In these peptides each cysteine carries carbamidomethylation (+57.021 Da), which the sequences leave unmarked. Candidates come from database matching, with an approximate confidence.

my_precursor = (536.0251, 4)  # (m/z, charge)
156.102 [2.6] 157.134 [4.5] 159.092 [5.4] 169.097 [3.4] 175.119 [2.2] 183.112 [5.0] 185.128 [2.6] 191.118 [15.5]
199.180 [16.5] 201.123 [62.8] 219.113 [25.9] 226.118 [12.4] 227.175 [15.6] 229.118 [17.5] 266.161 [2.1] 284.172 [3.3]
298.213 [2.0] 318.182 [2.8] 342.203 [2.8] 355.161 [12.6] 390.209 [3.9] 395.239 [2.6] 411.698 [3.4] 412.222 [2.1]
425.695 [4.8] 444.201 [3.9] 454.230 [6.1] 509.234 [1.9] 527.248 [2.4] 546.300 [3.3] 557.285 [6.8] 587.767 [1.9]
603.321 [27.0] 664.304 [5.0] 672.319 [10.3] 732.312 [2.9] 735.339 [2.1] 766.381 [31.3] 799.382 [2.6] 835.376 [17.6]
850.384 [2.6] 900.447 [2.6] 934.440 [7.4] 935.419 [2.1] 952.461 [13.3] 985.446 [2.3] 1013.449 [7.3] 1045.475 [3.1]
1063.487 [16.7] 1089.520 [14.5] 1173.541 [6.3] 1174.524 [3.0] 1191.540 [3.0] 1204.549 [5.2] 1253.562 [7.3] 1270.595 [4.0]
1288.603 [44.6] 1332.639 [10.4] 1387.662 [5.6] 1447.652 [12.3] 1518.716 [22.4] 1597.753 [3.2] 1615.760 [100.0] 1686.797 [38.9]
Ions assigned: 157.134 = int(LA-28), 159.092 = imm W, 169.097 = int(AP), 175.119 = y1, 185.128 = int(LA), 199.180 = int(LL-28), 201.123 = a2, 227.175 = int(LL), 229.118 = b2, 298.213 = int(LLA), 342.203 = b3, 355.161 = int(APAD), 390.209 = y3, 412.222 = int(PADK), 527.248 = int(PADKD), 546.300 = y5, 603.321 = y6, 664.304 = int(PADKDH), 766.381 = y7, 799.382 = y14-18^2, 900.447 = y16^2, 952.461 = y8, 1089.520 = y9, 1204.549 = y10, 1332.639 = y11, 1518.716 = y13, 1597.753 = y14-18, 1615.760 = y14, 1686.797 = y15
Ranking: {"DLLLAPADKDHWYGGVQSR": "99%"}
PTMs: none
Calculated monoisotopic mass: 2140.0702 Da
Mass error: +0.5 ppm
Cleavages seen: 14 of 18
Source protein: Peptidase A1 domain-containing protein (SMACR_07843, A0A8S8ZLD4)
Position in protein: 395-413
Species: Sordaria macrospora
Observed mass: 2140.071 Da
Order taken from the database: D1-L2, A7-D8, G15-V16, Q17-S18

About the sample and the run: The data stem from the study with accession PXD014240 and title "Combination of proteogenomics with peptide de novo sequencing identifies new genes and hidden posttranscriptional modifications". Biological source: Sordaria macrospora. Conditions of this sample: strain: R19027 (wild type); genotype: wild type; genome: PRJNA391581; material: mycelium; time: 7 days; medium: BMM liquid medium; method: trypsin digestion, pH 8. Protease for the digest: trypsin.